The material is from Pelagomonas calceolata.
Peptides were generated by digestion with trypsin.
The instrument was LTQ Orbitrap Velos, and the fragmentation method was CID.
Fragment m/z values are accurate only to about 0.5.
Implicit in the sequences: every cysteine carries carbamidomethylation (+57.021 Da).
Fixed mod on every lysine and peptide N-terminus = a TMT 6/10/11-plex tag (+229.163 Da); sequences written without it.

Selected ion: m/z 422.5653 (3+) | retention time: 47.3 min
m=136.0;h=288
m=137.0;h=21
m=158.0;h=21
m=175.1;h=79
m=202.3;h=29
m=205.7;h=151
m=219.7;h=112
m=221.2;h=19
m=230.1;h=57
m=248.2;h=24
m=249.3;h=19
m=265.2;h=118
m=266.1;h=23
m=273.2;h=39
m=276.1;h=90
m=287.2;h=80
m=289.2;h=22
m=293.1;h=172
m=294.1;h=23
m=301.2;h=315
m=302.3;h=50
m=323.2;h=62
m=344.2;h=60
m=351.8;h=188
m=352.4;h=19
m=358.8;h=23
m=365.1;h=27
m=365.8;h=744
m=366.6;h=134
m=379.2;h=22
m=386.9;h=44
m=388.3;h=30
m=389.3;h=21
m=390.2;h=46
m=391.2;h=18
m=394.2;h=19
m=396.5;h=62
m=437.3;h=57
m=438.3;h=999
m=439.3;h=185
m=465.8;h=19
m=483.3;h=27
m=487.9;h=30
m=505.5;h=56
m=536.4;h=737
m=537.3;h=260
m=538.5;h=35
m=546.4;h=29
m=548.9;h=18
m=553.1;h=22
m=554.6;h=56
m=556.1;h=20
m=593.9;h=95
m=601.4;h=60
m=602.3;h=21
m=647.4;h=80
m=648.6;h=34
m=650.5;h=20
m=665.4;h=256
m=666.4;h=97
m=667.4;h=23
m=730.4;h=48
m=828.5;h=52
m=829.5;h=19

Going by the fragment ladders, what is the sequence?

With a charge of 3+, the precursor at m/z 422.5653 amounts to 1264.674 Da as a neutral molecule.

The y series goes from the C-terminus, and its starting value is water plus a proton (19.018):
y1 175.1: +156.1 = R
y2 276.1: +101.0 = T
y4 536.4: +260.3 = a gap (could be E + M, or F + L/I, or L/I + M(+15.99), or P + Y, in either order)
y5 665.4: +129.0 = E
y6 828.5: +163.1 = Y
Delta mass, final y ion to intact peptide (MH+): 437.2 = a gap (could be A + H, after taking off the terminal +229.16, in either order)

Beginning at a proton (1.007), read the b ions from the N-terminus:
b1 301.2: +300.2 = A with the terminal +229.16
b2 438.3: +137.1 = H
b3 601.4: +163.1 = Y
b4 730.4: +129.0 = E

The steps fix AHYE[gap 260.3]TR, where a mass stands for residues that they leave open.

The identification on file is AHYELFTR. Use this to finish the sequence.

The gap of 260.3 is LF, calculated 260.152.
Its calculated mass is 1264.677 Da, and the precursor gives 1264.674.

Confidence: fairly confident
Marked peaks:
| m/z | ion |
|---|---|
| 175.1 | y1 |
| 276.1 | y2 |
| 536.4 | y4 |
| 665.4 | y5 |
| 828.5 | y6 |
| 483.3 | y7^2 |
| 301.2 | b1 |
| 438.3 | b2 |
| 219.7 | b2^2 |
| 601.4 | b3 |
| 730.4 | b4 |
| 365.8 | b4^2 |
| 546.4 | b7^2 |
| 647.4 | y5-H2O |
| 273.2 | a1 |
| 136.0 | immonium Y |
| 439.3 | b2 M+1 |
| 537.3 | y4 M+1 |
| 602.3 | b3 M+1 |
| 648.6 | y5-H2O M+1 |
| 666.4 | y5 M+1 |
| 829.5 | y6 M+1 |